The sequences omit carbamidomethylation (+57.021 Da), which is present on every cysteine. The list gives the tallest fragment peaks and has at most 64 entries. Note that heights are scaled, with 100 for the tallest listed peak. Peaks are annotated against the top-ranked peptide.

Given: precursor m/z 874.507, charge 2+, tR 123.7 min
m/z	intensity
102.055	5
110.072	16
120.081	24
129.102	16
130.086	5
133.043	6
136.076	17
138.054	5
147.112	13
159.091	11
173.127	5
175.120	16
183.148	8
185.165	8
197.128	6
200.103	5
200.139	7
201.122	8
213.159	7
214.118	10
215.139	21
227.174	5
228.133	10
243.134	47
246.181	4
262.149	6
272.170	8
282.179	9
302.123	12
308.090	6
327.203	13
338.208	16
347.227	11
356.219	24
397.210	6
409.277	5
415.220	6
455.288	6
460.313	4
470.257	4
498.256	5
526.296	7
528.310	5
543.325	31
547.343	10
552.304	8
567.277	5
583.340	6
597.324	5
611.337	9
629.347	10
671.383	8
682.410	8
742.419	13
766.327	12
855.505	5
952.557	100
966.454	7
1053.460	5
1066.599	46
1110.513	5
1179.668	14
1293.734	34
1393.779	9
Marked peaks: y1 at 175.12; y2 at 262.15; y5 at 543.33; y6 at 671.38; y7 at 742.42; y8 at 855.51; y9 at 952.56; y10 at 1066.60; y12 at 1293.73; b2 at 243.13; b3 at 356.22; b4 at 455.29; b6 at 682.41; y5-NH3 at 526.30; b3-H2O at 338.21; b5-NH3 at 552.30; a1 at 102.06; a2 at 215.14; internal-LV-CO at 185.17; internal-AQ at 200.10; internal-NL-CO at 200.14; internal-LV at 213.16; internal-VN at 214.12; internal-LL at 227.17; internal-NL at 228.13; internal-PIA at 282.18; internal-LVN at 327.20
Best hit: ELLVNLNPIAQPLASR
Match probability: 0.99
Next best: none
Molecular formula: C78H134N22O23; Theoretical neutral mass: 1746.9992 Da; Explained intensity: 60%; Cleavages seen: 11 of 15; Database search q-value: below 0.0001; From protein: H/ACA ribonucleoprotein complex subunit 2 (Nhp2, Q9CRB2); Protein positions: 26-41; Taxon: Mus musculus; Measured neutral mass: 1746.999 Da; Residues whose order the peaks leave open: E1-L2, N5-L6, P12-A14

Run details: Sample organism: Mus musculus. Sample details: genotype: wild type; material: spleen; extract: integral membrane fraction (carbonate-extracted); time: adult. The digest was prepared with trypsin.